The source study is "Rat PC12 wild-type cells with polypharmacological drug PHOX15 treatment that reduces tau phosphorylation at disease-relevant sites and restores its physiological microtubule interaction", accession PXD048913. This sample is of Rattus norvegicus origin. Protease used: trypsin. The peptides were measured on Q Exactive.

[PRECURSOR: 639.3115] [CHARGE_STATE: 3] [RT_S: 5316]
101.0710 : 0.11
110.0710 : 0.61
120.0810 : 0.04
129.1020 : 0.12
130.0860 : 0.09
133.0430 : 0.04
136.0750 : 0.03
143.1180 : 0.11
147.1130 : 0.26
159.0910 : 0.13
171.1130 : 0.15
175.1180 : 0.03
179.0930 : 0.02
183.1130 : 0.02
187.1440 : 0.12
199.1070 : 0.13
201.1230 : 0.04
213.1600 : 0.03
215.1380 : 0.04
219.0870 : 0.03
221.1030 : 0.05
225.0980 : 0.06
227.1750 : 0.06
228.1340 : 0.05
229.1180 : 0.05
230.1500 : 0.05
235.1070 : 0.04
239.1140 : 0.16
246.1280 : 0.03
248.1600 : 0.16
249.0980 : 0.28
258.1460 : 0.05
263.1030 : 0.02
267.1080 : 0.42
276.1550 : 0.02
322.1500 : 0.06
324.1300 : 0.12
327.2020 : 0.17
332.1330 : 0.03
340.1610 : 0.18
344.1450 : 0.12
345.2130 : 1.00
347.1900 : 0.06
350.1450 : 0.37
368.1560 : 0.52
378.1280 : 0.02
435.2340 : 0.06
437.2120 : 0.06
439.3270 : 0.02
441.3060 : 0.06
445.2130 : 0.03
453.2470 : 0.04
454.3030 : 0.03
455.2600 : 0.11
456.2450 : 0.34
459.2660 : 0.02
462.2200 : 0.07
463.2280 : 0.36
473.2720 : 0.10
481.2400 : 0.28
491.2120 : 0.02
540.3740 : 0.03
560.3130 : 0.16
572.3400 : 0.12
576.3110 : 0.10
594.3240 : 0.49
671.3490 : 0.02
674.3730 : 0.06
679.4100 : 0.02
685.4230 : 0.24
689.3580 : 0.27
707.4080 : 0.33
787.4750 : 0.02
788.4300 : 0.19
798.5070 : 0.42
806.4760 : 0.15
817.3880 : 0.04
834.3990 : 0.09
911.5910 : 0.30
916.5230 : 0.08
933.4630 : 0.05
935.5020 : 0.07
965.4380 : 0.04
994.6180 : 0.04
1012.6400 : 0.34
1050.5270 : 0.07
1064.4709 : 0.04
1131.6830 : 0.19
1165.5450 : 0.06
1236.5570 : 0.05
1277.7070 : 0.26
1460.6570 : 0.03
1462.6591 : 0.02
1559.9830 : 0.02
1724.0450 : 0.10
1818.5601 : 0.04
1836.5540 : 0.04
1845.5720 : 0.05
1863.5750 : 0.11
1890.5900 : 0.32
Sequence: VAWVSHDSTVC(cam)LVDAEK (90%)
Chemical formula: C83H130N22O28S
Theoretical neutral mass: 1914.9146 Da
Error: -1.0 ppm
Bonds covered: 10 of 16
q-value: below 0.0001
Neutral mass: 1914.913 Da
Annotated peaks: 110.0710 H immonium | 129.1020 y1-H2O | 130.0860 y1-NH3 | 133.0430 C(cam) immonium | 143.1180 a2 | 147.1130 y1 | 159.0910 W immonium | 171.1130 b2 | 258.1460 y2-H2O | 276.1550 y2 | 347.1900 y3 | 462.2200 y4 | 674.3730 y6 | 817.3880 y7-NH3 | 834.3990 y7 | 933.4630 y8 | 965.4380 b9-H2O | 1236.5570 y11 | 1460.6570 y13
Likely co-fragmented peptide: LDDFVETGNIR (2+), giving 175.1180 y1 | 229.1180 b2 | 344.1450 b3 | 459.2660 y4 | 491.2120 b4 | 560.3130 y5 | 689.3580 y6 | 1165.5450 y10